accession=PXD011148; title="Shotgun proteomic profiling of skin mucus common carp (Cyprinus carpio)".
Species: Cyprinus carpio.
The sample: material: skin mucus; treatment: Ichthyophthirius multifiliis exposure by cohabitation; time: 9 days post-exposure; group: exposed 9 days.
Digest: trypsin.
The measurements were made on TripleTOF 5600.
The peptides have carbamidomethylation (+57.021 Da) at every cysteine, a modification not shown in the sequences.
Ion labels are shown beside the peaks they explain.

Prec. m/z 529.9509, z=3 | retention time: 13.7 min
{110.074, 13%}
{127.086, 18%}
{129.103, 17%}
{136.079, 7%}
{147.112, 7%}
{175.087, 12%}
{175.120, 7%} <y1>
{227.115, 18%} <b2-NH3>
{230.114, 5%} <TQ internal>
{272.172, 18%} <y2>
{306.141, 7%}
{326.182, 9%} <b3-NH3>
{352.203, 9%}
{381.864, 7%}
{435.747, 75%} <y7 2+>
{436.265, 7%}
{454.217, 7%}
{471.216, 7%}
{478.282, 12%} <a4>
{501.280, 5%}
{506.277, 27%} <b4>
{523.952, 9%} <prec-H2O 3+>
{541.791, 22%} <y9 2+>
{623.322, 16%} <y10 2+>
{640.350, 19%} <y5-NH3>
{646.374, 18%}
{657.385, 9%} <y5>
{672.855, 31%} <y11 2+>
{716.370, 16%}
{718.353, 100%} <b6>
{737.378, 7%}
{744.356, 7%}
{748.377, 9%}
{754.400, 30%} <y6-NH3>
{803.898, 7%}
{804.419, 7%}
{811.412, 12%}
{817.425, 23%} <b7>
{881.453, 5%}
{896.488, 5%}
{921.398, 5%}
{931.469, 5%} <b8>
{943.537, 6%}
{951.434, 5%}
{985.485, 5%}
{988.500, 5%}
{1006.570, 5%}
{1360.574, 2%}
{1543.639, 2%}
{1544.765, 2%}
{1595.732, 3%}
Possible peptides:
  SRVYPDVNTQRPR (confidence 99%)
Bonds covered: 8 of 12
Residues the ladder does not order: S1-R2, P5-D6, T9-R11